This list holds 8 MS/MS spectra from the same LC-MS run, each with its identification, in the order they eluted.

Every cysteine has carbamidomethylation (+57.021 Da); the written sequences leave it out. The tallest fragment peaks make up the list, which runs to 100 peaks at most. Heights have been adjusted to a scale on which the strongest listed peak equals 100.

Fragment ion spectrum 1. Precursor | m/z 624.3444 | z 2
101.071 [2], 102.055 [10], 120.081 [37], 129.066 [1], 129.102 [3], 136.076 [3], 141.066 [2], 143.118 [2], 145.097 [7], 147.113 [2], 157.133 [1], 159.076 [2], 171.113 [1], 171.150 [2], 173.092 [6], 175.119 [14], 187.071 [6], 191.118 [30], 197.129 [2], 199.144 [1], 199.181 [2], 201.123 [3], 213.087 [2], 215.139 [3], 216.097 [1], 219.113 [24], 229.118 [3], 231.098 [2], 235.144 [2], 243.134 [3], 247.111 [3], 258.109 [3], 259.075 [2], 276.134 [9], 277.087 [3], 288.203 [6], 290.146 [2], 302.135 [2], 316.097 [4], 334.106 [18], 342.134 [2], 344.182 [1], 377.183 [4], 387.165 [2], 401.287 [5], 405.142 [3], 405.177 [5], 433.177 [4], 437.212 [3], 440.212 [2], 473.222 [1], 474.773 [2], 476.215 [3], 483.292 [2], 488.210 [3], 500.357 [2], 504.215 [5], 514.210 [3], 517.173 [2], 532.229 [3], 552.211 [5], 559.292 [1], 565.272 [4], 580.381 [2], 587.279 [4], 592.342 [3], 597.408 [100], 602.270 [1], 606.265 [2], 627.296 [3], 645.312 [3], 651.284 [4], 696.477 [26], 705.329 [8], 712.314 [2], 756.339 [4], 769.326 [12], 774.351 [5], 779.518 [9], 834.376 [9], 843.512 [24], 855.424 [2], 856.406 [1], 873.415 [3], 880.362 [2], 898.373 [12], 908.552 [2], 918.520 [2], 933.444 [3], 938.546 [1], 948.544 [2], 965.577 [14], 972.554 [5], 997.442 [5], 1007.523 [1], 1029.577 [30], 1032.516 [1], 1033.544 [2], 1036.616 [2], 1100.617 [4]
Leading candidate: FAGEM(ox)VPVIIR, probability 0.99
Monoisotopic mass: 1246.6744 Da | Intensity explained: 71% | Backbone bonds with an ion: 10 of 10
Fragment annotation: 175.119 y1 +R | 288.203 y2 +I | 401.287 y3 +I | 500.357 y4 +V | 597.408 y5 +P | 696.477 y6 +V | 843.512 y7 +M(ox) | 972.554 y8 +E | 1029.577 y9 +G | 1100.617 y10 +A | 219.113 b2 +FA | 276.134 b3 +G | 405.177 b4 +E | 552.211 b5 +M(ox) | 651.284 b6 +V | 580.381 y5-NH3 | 779.518 y7-CH4SO | 908.552 y8-CH4SO | 965.577 y9-CH4SO | 1036.616 y10-CH4SO | 387.165 b4-H2O | 587.279 b6-CH4SO | 191.118 a2 | 377.183 a4 | 592.342 precursor-CH4SO^2+ | 101.071 int(AG-CO) | 129.066 int(AG) | 159.076 int(GE-CO) | 187.071 int(GE) | 197.129 int(VP) | 247.111 int(M(ox)V) | 258.109 int(AGE) | 259.075 int(EM(ox)-H2O) | 277.087 int(EM(ox)) | 316.097 int(GEM(ox)-H2O) | 334.106 int(GEM(ox)) | 405.142 int(AGEM(ox)) | 433.177 int(GEM(ox)V) | 102.055 immonium E | 120.081 immonium F
Likely interfering peptide: TAETELEVVEGM(ox)QFDR/3 at m/z 623.95, with 173.092 b2 | 290.146 y2 | 302.135 b3 | 437.212 y3 | 532.229 b5 | 565.272 y4 | 645.312 b6 | 712.314 y5 | 769.326 y6 | 774.351 b7 | 873.415 b8 | 898.373 y7 | 997.442 y8

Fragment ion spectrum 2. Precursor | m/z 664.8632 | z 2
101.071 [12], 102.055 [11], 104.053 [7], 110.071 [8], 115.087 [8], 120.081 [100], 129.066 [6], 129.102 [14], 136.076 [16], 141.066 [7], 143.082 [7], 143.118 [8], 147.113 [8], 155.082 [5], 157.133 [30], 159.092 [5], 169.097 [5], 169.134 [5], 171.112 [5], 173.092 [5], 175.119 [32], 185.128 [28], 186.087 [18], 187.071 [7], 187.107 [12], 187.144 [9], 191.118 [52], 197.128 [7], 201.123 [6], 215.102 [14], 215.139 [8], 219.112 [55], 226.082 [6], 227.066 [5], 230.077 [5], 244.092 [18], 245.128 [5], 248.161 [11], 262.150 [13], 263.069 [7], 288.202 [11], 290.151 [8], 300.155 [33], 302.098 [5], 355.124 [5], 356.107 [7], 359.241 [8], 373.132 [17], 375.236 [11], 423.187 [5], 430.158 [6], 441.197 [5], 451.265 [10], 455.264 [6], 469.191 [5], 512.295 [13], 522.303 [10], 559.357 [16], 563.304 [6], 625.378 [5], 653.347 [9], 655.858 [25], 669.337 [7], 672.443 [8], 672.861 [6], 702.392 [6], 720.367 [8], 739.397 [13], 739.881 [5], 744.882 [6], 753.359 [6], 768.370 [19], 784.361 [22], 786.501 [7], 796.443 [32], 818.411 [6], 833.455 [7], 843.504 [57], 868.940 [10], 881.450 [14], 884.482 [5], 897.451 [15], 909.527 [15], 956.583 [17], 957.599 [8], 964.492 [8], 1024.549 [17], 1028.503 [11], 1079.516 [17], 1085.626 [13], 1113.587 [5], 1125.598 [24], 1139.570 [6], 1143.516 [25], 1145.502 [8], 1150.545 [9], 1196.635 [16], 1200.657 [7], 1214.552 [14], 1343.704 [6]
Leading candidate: QDEIGNLSIALR, probability 0.99
Monoisotopic mass: 1327.7096 Da | Intensity explained: 21% | Backbone bonds with an ion: 9 of 11
Fragment annotation: 175.119 y1 +R | 288.202 y2 +L | 359.241 y3 +A | 559.357 y5 +SI | 672.443 y6 +L | 843.504 y8 +GN | 956.583 y9 +I | 1085.626 y10 +E | 1200.657 y11 +D | 244.092 b2 +QD | 373.132 b3 +E | 226.082 b2-H2O | 227.066 b2-NH3 | 355.124 b3-H2O | 356.107 b3-NH3 | 469.191 b4-NH3 | 101.071 a1 | 655.858 precursor-H2O^2+ | 102.055 immonium E
Likely interfering peptide: IADM(ox)LDMAYIR/2 at m/z 664.32, with 185.128 b2 | 300.155 b3 | 451.265 y3 | 522.303 y4 | 653.347 y5 | 768.370 y6 | 881.450 y7 | 1143.516 y9 | 1214.552 y10

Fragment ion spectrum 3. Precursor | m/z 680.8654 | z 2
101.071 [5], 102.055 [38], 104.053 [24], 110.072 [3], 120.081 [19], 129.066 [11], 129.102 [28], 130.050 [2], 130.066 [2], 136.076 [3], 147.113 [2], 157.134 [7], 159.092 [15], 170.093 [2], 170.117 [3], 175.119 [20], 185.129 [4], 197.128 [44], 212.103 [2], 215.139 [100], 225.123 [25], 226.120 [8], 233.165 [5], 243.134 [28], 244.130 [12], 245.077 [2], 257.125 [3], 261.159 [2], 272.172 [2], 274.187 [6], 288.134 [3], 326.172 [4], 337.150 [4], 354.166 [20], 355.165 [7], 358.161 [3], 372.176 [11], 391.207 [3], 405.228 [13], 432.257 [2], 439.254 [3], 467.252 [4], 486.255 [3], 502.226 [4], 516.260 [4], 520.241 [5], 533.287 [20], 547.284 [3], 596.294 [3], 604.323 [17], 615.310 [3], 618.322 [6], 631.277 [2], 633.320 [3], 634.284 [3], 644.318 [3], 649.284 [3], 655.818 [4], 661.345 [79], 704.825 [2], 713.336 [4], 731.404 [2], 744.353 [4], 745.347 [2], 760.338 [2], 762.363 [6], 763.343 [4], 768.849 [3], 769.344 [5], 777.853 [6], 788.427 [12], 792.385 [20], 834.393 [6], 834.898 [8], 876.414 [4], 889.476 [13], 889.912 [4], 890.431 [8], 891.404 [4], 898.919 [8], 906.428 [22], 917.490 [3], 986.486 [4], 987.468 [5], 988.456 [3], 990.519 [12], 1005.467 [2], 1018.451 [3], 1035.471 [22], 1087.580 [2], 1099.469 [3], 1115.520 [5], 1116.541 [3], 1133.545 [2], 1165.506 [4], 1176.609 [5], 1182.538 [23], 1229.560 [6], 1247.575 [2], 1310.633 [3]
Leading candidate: AIWTTGLADVTGR, probability 0.90
Monoisotopic mass: 1359.7147 Da | Intensity explained: 11% | Backbone bonds with an ion: 9 of 12
Fragment annotation: 175.119 y1 +R | 432.257 y4 +VTG | 547.284 y5 +D | 618.322 y6 +A | 731.404 y7 +L | 788.427 y8 +G | 889.476 y9 +T | 990.519 y10 +T | 1176.609 y11 +W | 185.129 b2 +AI | 157.134 a2 | 159.092 immonium W
Likely interfering peptide: EIELEDKFENMGAQMVR/3 at m/z 680.32, with 243.134 b2 | 274.187 y2 | 372.176 b3 | 405.228 y3 | 533.287 y4 | 604.323 y5 | 661.345 y6 | 792.385 y7 | 906.428 y8 | 1035.471 y9 | 1133.545 b9 | 1182.538 y10 | 1247.575 b10 | 1310.633 y11

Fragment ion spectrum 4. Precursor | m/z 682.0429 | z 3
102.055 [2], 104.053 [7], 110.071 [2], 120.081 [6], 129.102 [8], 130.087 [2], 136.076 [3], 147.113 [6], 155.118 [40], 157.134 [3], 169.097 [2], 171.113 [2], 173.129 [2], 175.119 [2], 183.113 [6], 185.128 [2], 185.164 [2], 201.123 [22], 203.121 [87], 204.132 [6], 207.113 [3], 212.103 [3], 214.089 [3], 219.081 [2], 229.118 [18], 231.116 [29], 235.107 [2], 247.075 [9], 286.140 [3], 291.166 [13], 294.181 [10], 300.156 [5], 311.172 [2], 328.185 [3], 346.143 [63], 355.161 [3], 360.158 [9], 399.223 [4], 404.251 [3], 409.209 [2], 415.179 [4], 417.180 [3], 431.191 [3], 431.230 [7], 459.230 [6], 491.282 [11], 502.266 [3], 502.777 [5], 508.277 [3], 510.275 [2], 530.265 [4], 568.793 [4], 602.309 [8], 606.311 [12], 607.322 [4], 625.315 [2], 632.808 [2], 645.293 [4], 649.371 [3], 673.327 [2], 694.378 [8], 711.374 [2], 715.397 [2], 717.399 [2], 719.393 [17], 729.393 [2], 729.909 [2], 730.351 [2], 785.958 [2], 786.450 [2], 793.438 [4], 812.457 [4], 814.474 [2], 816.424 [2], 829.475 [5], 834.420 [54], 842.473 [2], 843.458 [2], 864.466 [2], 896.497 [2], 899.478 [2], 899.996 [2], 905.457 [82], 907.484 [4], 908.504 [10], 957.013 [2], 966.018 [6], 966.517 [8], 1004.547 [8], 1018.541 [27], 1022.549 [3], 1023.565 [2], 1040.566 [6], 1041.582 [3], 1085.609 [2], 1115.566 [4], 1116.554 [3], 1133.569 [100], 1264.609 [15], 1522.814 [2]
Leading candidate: LDGTSIRVPTPNVSVVDFK, probability 0.99
Monoisotopic mass: 2043.1001 Da | Intensity explained: 19% | Backbone bonds with an ion: 15 of 18
Fragment annotation: 147.113 y1 +K | 294.181 y2 +F | 409.209 y3 +D | 508.277 y4 +V | 694.378 y6 +SV | 793.438 y7 +V | 907.484 y8 +N | 1004.547 y9 +P | 502.777 y9^2+ | 785.958 y14^2+ | 829.475 y15^2+ +S | 908.504 y17^2+ +GT | 966.018 y18^2+ +D | 229.118 b2 +LD | 286.140 b3 +G | 842.473 b8 | 1040.566 b10 +PT | 719.393 b14^2+ | 129.102 y1-H2O | 130.087 y1-NH3 | 899.996 y17-NH3^2+ | 957.013 y18-H2O^2+ | 201.123 a2 | 814.474 a8 | 120.081 immonium F | 966.517 y18^2+ isotope
Likely interfering peptide: VMDLADLDSLSGK/2 at m/z 682.34, with 231.116 b2 | 291.166 y3 | 346.143 b3 | 404.251 y4 | 459.230 b4 | 491.282 y5 | 530.265 b5 | 606.311 y6 | 645.293 b6 | 834.420 y8 | 905.457 y9 | 1018.541 y10 | 1133.569 y11 | 1264.609 y12

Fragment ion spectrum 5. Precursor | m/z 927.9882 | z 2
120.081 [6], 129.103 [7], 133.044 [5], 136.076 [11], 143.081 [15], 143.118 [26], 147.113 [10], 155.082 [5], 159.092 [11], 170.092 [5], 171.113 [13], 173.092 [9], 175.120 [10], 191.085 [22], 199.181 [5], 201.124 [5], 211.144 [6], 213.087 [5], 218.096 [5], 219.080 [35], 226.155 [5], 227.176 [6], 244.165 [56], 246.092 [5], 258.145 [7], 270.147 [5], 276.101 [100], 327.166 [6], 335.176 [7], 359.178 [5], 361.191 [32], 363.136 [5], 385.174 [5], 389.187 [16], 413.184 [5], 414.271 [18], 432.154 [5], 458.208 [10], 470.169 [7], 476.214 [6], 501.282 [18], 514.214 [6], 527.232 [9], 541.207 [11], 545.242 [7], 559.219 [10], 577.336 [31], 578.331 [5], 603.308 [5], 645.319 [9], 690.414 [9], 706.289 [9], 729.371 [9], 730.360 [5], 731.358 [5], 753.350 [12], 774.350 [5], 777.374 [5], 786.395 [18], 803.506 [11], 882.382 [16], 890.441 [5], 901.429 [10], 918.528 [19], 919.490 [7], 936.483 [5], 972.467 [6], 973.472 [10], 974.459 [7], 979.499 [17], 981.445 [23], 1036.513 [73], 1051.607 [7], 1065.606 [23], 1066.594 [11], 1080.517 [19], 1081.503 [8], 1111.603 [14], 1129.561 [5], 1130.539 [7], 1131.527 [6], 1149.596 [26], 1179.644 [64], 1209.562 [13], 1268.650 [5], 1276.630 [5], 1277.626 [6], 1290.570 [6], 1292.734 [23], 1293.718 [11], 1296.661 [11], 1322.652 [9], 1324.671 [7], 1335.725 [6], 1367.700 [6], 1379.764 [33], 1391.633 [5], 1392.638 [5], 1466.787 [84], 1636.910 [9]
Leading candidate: SMGISSINFDLIYGLPK, probability 0.99
Monoisotopic mass: 1853.9597 Da | Intensity explained: 53% | Backbone bonds with an ion: 14 of 16 | Source protein: Coproporphyrinogen-III oxidase (hemN1, Q1M8J8)
Fragment annotation: 147.113 y1 +K | 244.165 y2 +P | 414.271 y4 +GL | 577.336 y5 +Y | 690.414 y6 +I | 803.506 y7 +L | 918.528 y8 +D | 1065.606 y9 +F | 1179.644 y10 +N | 1292.734 y11 +I | 1379.764 y12 +S | 1466.787 y13 +S | 1636.910 y15 +GI | 219.080 b2 +SM | 276.101 b3 +G | 389.187 b4 +I | 476.214 b5 +S | 129.103 y1-H2O | 226.155 y2-H2O | 458.208 b5-H2O | 545.242 b6-H2O | 191.085 a2 | 361.191 a4 | 919.490 precursor-NH3^2+ | 143.118 int(GI-CO) | 171.113 int(GI) | 199.181 int(LI-CO) | 201.124 int(IS) | 211.144 int(LP) | 227.176 int(LI) | 258.145 int(GIS) | 120.081 immonium F | 136.076 immonium Y
Likely interfering peptide: EGWDAFIGPEGTFIGMK/2 at m/z 927.94, with 335.176 y3 | 559.219 b5 | 706.289 b6 | 979.499 y9 | 1036.513 y10 | 1149.596 y11 | 1296.661 y12 | 1367.700 y13

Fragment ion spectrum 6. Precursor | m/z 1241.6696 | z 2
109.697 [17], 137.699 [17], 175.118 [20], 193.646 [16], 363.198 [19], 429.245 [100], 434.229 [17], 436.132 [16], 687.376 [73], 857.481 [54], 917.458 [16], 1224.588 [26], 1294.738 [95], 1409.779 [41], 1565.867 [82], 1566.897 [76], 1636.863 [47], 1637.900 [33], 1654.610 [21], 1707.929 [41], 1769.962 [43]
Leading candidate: GLAFIDSAAAGVDPNLLGIGPVASTR, probability 0.90
Monoisotopic mass: 2481.3227 Da | Intensity explained: 53% | Backbone bonds with an ion: 9 of 25
Fragment annotation: 175.118 y1 +R | 363.198 y3 +ST | 434.229 y4 +A | 687.376 y7 +GPV | 857.481 y9 +GI | 1294.738 y13 | 1409.779 y14 +D | 1565.867 y16 +GV | 1707.929 y18 +AA | 917.458 b10

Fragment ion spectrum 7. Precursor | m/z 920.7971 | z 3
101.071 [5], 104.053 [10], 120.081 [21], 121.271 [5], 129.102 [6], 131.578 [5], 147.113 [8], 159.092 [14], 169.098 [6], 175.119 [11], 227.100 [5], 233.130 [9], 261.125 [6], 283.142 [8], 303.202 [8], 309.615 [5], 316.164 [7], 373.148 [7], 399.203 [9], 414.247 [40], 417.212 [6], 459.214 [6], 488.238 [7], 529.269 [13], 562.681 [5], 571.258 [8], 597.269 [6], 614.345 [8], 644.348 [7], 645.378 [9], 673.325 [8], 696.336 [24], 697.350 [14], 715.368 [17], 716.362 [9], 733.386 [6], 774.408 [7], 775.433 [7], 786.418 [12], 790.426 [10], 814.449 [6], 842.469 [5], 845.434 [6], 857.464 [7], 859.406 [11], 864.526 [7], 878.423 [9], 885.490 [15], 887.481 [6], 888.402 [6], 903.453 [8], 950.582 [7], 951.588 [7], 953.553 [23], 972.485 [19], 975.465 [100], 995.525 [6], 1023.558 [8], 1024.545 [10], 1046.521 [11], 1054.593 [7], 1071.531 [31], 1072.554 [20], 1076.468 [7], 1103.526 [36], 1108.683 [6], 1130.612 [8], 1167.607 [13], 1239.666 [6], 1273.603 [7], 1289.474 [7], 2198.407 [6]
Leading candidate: ADPGQQVYIVPAFTGLGAPYWDPAAR, probability 0.90
Monoisotopic mass: 2759.3708 Da | Intensity explained: 52% | Backbone bonds with an ion: 12 of 25
Fragment annotation: 175.119 y1 +R | 414.247 y4 +PAA | 529.269 y5 +D | 878.423 y7 +YW | 975.465 y8 +P | 488.238 y8^2+ | 1046.521 y9 +A | 1103.526 y10 +G | 845.434 y16^2+ | 597.269 b6 | 696.336 b7 +V | 859.406 b8 +Y | 972.485 b9 +I | 1071.531 b10 +V | 697.350 y6-H2O | 169.098 int(PA) | 233.130 int(PY-CO) | 261.125 int(PY) | 283.142 int(PGQ) | 316.164 int(PAF) | 417.212 int(PAFT) | 101.071 immonium Q | 120.081 immonium F | 159.092 immonium W

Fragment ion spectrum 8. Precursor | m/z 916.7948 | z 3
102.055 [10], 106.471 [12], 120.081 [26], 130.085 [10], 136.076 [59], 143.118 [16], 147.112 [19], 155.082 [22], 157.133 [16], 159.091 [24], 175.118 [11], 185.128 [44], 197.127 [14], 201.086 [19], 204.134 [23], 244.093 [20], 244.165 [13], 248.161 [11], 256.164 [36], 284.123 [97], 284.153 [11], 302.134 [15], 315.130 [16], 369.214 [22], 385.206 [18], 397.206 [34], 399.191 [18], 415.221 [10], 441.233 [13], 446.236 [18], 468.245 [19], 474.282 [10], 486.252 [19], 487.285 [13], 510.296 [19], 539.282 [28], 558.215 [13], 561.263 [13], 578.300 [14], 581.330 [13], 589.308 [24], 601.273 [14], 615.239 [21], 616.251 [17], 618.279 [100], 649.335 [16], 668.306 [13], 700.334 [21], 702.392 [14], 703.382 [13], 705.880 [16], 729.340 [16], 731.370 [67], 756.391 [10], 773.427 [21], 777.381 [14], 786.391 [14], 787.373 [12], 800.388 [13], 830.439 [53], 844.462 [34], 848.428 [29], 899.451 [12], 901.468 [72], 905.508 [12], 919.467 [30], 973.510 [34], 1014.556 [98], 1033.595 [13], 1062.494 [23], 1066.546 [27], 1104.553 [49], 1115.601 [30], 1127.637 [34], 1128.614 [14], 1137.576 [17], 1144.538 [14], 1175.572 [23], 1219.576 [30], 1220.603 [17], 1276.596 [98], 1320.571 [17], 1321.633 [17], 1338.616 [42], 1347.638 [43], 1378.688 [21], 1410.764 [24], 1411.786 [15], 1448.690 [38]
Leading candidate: VTALDNADFDLYPGEILAVIGDNGAGK, probability 0.99
Monoisotopic mass: 2747.3654 Da | Intensity explained: 40% | Backbone bonds with an ion: 14 of 26
Fragment annotation: 147.112 y1 +K | 204.134 y2 +G | 446.236 y5 +NGA | 561.263 y6 +D | 618.279 y7 +G | 731.370 y8 +I | 830.439 y9 +V | 901.468 y10 +A | 1014.556 y11 +L | 1127.637 y12 +I | 1410.764 y15 +PGE | 705.880 y15^2+ | 800.388 b8 | 1062.494 b10 +FD | 1175.572 b11 +L | 1338.616 b12 +Y | 130.085 y1-NH3 | 244.165 a3 | 284.123 int(PGE) | 397.206 int(PGEI) | 581.330 int(PGEILA) | 102.055 immonium E | 120.081 immonium F | 136.076 immonium Y
Likely interfering peptide: ALAETAGDMEAAIDWLR/2 at m/z 916.95, with 175.118 y1 | 185.128 b2 | 256.164 b3 | 385.206 b4 | 474.282 y3 | 486.252 b5 | 589.308 y4 | 702.392 y5 | 729.340 b8 | 773.427 y6 | 844.462 y7 | 973.510 y8 | 1104.553 y9 | 1219.576 y10 | 1276.596 y11 | 1347.638 y12 | 1448.690 y13

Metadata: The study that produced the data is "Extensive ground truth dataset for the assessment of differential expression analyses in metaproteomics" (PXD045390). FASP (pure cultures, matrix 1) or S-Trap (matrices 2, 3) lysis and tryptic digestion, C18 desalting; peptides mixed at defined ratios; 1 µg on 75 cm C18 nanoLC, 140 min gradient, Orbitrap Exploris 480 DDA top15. Proteolysis was carried out with trypsin. How were the spectra acquired? On Orbitrap Exploris 480, using HCD.